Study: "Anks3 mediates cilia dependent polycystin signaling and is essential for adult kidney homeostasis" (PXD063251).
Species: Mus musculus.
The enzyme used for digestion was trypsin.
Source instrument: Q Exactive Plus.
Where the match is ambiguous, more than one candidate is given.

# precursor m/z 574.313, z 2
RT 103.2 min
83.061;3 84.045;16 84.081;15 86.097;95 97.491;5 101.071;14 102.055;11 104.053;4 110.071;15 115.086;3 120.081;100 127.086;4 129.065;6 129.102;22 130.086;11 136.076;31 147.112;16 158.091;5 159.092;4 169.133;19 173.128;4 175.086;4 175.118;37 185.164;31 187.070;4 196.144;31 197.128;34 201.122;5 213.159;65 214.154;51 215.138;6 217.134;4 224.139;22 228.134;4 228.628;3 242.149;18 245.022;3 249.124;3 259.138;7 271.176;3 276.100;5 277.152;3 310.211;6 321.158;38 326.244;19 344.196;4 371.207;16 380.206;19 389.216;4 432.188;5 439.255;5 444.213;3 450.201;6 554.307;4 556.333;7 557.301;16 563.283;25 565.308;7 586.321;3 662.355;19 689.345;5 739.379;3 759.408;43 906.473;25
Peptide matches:
1. QIFPVLEC(pam)K (strong, 90%)
Modifications: propionamide on C8
Formula: C53H86N12O14S
Calculated monoisotopic mass: 1146.6107 Da
Intensity explained: 74%
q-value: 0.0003
Protein match: ATP-dependent RNA helicase SUPV3L1, mitochondrial (Supv3l1, Q80YD1)
Protein positions: 168-176
Marked peaks: 147.11 [y1]; 321.16 [y2]; 450.20 [y3]; 563.28 [y4]; 662.36 [y5]; 759.41 [y6]; 380.21 [y6++]; 906.47 [y7]; 242.15 [b2]; 389.22 [b3]; 129.10 [y1-H2O]; 130.09 [y1-NH3]; 432.19 [y3-H2O]; 224.14 [b2-H2O]; 371.21 [b3-H2O]; 101.07 [a1]; 214.15 [a2]; 565.31 [precursor-H2O++]; 169.13 [internal-PV-CO]; 185.16 [internal-VL-CO]; 197.13 [internal-PV]; 213.16 [internal-VL]; 310.21 [internal-PVL]; 344.20 [internal-FPV]; 439.26 [internal-PVLE]; 84.05 [imm(E-H2O)]; 84.08 [imm(K-NH3)]; 86.10 [imm(L/I)]; 102.06 [imm(E)]; 120.08 [imm(F)]